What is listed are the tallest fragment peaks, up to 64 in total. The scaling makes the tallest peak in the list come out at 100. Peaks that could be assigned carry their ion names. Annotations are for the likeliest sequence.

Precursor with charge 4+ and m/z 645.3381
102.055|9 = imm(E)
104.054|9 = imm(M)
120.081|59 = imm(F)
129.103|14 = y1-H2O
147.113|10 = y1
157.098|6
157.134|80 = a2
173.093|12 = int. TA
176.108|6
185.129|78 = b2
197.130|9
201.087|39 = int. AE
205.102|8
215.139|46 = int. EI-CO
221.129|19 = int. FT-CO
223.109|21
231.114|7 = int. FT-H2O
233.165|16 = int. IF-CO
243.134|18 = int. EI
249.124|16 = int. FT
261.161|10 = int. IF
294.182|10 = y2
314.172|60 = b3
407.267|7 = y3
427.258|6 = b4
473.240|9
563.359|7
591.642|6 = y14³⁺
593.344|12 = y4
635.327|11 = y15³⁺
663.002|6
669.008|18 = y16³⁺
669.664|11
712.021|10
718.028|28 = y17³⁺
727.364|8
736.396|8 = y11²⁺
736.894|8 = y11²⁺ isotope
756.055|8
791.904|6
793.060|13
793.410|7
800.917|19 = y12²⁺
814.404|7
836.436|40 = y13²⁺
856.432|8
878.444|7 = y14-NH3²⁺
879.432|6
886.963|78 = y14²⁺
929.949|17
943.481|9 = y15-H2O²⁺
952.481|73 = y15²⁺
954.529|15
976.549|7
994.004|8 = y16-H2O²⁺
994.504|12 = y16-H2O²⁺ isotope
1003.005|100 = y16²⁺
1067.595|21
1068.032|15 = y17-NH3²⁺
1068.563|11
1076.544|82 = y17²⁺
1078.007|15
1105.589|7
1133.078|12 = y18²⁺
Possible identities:
* IAEIFTMTAEQEREHAKWLFK (very strong, 99%)
Precursor error: +7.1 ppm
Matched intensity: 81%
Bond coverage: 13 of 20
Protein: Rubrerythrin (MMP0633, Q6LZJ4)
Protein positions: 37-57
Order not shown by the fragments: I1-A2, Q11-K17

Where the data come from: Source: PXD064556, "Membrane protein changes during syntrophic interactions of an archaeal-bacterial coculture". Species listed for the study: Nitratidesulfovibrio vulgaris str. Hildenborough and Methanococcus maripaludis S2. The sample: treatment: monoculture; material: whole cells; medium: CCMA medium, anaerobic, 37 °C; time: stationary phase. The digestion used trypsin. Mass spectrometer: Orbitrap Exploris 480. Fragmentation method: HCD.